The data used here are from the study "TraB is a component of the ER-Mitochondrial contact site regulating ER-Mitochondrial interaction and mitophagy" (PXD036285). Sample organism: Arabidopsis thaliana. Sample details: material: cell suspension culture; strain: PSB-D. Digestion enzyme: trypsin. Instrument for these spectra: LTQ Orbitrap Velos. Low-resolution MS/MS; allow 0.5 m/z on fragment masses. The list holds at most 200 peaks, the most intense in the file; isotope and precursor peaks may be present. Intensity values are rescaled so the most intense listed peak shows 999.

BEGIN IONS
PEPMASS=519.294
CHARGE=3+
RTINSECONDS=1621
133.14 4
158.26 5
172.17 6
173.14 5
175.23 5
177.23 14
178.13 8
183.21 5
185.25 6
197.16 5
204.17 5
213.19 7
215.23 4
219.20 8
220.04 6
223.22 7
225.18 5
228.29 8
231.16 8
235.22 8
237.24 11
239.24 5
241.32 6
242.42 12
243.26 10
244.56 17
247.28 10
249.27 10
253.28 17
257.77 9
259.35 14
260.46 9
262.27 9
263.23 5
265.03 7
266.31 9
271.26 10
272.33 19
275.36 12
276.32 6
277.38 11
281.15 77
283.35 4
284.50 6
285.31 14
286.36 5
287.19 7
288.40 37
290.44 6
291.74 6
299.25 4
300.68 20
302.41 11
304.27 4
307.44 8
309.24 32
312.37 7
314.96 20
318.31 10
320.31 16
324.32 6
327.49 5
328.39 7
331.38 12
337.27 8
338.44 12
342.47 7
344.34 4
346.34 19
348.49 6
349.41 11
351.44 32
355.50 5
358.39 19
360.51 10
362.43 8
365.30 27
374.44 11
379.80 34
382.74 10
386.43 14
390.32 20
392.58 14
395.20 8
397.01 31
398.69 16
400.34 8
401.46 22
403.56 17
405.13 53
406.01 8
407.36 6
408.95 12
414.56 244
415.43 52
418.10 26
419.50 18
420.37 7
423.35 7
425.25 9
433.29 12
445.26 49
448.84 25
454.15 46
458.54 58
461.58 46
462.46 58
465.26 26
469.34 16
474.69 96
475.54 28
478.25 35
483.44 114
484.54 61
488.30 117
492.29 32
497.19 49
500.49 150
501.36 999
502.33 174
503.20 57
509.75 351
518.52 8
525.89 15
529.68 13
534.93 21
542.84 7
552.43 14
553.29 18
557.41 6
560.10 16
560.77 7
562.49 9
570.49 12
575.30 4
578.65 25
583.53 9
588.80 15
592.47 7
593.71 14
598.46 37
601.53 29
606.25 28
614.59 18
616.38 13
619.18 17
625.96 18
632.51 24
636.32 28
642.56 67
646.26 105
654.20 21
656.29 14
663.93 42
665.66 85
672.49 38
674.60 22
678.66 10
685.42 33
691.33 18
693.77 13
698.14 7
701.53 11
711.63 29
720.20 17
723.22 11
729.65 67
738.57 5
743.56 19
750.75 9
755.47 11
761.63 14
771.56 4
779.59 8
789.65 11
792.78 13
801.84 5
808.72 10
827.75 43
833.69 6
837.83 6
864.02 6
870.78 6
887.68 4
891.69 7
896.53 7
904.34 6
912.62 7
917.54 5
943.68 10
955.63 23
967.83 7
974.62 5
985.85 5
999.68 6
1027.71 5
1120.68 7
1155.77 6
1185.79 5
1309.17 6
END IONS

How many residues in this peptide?
Length: 15 residues.

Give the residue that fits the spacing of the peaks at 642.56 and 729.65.
Gap 87.09: serine (S), residue mass 87.03.

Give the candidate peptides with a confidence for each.
* VLDSGGLSPELSILR (confidence 0.99)

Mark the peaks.
501.36,a6
414.56,y7^2
488.30,y4
642.56,b7
729.65,b8
827.75,y7
672.49,y13^2
288.40,y2
601.53,y5
711.63,b8-H2O
578.65,b12^2
955.63,b10
401.46,y3